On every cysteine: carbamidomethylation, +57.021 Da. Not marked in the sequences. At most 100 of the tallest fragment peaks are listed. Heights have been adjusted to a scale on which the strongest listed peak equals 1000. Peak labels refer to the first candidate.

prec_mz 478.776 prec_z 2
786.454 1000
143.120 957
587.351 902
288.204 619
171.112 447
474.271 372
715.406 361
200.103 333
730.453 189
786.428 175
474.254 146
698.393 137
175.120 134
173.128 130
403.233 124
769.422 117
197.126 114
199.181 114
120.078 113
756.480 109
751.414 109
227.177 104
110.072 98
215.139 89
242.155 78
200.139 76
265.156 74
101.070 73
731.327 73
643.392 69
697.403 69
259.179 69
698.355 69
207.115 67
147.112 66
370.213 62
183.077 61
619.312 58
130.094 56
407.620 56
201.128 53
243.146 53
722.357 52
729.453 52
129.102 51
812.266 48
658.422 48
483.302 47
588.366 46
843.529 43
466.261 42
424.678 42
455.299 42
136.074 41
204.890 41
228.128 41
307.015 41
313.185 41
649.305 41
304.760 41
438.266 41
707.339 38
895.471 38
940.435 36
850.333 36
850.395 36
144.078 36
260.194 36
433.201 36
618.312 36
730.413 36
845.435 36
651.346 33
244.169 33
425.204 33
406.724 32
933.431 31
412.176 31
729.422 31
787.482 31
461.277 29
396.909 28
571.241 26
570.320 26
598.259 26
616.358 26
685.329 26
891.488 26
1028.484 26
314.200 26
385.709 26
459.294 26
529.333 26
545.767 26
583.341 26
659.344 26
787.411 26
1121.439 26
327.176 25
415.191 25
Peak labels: y1 +R (175.12), y2 +L (288.20), y3 +D (403.23), y4 +A (474.27), y5 +L (587.35), y6 +Q (715.41), y7 +A (786.45), b2 +GI (171.11), b3 +A (242.16), b4 +Q (370.21), b5 +L (483.30), y5-NH3 (570.32), y6-H2O (697.40), y6-NH3 (698.39), y7-NH3 (769.42), b5-NH3 (466.26), b7-H2O (651.35), a2 (143.12), a5 (455.30), internal AQ (200.10), immonium Q (101.07)
Call: GIAQLADLR
Certainty: almost certain
Lower-ranked matches: -
Mods: none
Molecular formula: C41H73N13O13
Monoisotopic mass: 955.5451 Da
Intensity explained: 59%
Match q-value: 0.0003
Residues the ladder does not order: G1-I2

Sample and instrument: Peptides were produced with trypsin as the protease. Instrument of acquisition: Orbitrap Fusion.